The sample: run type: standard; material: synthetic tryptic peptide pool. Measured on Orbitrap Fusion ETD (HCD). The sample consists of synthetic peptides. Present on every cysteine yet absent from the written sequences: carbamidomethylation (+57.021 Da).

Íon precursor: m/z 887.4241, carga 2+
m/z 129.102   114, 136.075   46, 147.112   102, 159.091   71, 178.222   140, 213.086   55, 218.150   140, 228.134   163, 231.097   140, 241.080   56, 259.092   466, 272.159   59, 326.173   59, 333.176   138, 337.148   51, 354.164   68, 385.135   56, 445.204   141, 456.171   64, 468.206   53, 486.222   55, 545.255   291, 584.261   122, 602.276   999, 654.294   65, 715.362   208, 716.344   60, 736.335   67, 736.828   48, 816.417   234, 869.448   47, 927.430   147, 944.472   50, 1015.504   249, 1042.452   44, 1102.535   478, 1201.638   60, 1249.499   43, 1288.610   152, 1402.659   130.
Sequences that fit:
1) EEINWSAQTIGPDDAK [good, 90%]
Modified residues: none | Calculated monoisotopic mass: 1772.8217 Da | Share of listed intensity explained: 86% | Bonds covered: 13 of 15 | Order taken from the database: P12-D13
Matched peaks:
m/z 129.102   114 "y1-H2O", 136.075   46 "none", 147.112   102 "y1", 159.091   71 "imm. W", 178.222   140 "none", 213.086   55 "int. PD", 218.150   140 "y2", 228.134   163 "int. IN", 231.097   140 "a2", 241.080   56 "b2-H2O", 259.092   466 "b2", 272.159   59 "int. TIG", 326.173   59 "none", 333.176   138 "y3", 337.148   51 "none", 354.164   68 "b3-H2O", 385.135   56 "int. GPDD", 445.204   141 "none", 456.171   64 "none", 468.206   53 "b4-H2O", 486.222   55 "b4", 545.255   291 "y5", 584.261   122 "y6-H2O", 602.276   999 "y6", 654.294   65 "b5-H2O", 715.362   208 "y7", 716.344   60 "none", 736.335   67 "none", 736.828   48 "none", 816.417   234 "y8", 869.448   47 "none", 927.430   147 "y9-NH3", 944.472   50 "y9", 1015.504   249 "y10", 1042.452   44 "b9-NH3", 1102.535   478 "y11", 1201.638   60 "none", 1249.499   43 "none", 1288.610   152 "y12", 1402.659   130 "y13".